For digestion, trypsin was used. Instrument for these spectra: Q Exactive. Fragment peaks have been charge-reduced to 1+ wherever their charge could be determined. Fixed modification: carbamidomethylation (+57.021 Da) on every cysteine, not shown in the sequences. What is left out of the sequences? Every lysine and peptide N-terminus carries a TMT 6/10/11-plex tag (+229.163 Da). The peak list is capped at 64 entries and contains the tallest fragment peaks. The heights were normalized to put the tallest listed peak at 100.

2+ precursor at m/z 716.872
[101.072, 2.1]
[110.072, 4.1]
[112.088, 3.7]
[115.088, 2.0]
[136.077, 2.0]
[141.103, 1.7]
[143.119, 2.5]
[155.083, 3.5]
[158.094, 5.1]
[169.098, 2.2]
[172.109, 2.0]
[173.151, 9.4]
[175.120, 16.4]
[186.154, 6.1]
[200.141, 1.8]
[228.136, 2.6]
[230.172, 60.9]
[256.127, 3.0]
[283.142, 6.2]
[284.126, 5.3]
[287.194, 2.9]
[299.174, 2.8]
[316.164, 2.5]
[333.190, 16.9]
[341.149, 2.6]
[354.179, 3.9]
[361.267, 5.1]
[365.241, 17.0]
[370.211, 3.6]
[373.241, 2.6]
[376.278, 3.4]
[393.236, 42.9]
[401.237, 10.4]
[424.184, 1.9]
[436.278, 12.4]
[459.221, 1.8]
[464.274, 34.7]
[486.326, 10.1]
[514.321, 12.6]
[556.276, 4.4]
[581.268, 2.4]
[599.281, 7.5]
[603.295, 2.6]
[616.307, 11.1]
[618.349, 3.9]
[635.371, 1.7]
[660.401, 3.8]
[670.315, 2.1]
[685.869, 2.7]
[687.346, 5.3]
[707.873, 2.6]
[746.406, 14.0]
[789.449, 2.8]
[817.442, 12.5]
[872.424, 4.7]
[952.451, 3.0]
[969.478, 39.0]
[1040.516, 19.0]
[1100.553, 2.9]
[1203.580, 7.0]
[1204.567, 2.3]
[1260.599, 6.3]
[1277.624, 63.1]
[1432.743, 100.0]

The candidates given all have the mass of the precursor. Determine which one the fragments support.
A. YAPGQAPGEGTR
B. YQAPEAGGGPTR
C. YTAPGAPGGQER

The answer is A. Matching b and y ions: 13 for A, 3 for B and 3 for C.

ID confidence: very high
What each peak is: y1 at 175.120; y3 at 333.190; y6 at 616.307; y7 at 687.346; y9 at 872.424; y10 at 969.478; y11 at 1040.516; b1 at 393.236; b2 at 464.274; b4 at 618.349; b5 at 746.406; b6 at 817.442; b9 at 1100.553; y1-NH3 at 158.094; y3-NH3 at 316.164; y6-NH3 at 599.281; y7-NH3 at 670.315; y10-NH3 at 952.451; a1 at 365.241; a2 at 436.278; a6 at 789.449; precursor-H2O²⁺ at 707.873; precursor at 1432.743; int(AP-CO) at 141.103; int(PG) at 155.083; int(AP) at 169.098; int(PGQ) at 283.142; int(PGE) at 284.126; int(PGEG) at 341.149; int(APGQ) at 354.179; imm Q at 101.072; imm R-NH3 at 112.088; imm Y at 136.077; whole tag at 230.172